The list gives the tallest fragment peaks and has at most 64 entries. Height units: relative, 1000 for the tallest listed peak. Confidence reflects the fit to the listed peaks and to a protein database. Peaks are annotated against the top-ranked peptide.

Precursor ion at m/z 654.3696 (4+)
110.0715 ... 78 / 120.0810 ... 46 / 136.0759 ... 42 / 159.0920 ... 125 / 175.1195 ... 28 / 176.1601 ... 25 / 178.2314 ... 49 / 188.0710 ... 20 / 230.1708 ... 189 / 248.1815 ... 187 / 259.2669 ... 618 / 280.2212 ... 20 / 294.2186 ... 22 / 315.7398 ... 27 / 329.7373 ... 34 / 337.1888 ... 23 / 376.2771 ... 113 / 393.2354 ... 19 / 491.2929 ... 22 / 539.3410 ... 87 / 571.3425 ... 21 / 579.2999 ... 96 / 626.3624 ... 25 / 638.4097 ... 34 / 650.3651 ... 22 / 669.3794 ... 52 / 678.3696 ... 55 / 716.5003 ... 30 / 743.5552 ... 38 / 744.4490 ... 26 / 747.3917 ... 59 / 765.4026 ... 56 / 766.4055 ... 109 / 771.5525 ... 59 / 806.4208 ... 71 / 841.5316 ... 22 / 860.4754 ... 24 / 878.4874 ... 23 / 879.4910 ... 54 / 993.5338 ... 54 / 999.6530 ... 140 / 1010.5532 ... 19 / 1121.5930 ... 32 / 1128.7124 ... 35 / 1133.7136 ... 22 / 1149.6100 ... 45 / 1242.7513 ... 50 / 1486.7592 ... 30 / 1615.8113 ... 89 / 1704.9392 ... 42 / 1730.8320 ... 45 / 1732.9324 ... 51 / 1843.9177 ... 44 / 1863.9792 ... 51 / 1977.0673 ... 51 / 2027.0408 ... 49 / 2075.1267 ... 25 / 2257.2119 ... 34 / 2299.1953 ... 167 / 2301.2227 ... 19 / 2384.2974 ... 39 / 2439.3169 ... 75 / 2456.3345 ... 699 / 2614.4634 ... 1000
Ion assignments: -
Putative peptide: unidentified

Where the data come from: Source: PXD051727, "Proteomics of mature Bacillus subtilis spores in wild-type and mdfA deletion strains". Organism of origin: Bacillus subtilis PY79. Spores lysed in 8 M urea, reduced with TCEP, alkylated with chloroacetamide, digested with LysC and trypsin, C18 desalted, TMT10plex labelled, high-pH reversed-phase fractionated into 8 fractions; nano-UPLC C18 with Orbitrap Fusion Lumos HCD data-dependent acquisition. Sample details: strain: PY79; material: mature spores; extract: high pH reversed-phase peptide fraction; fraction: 7. Proteolytic enzyme: trypsin.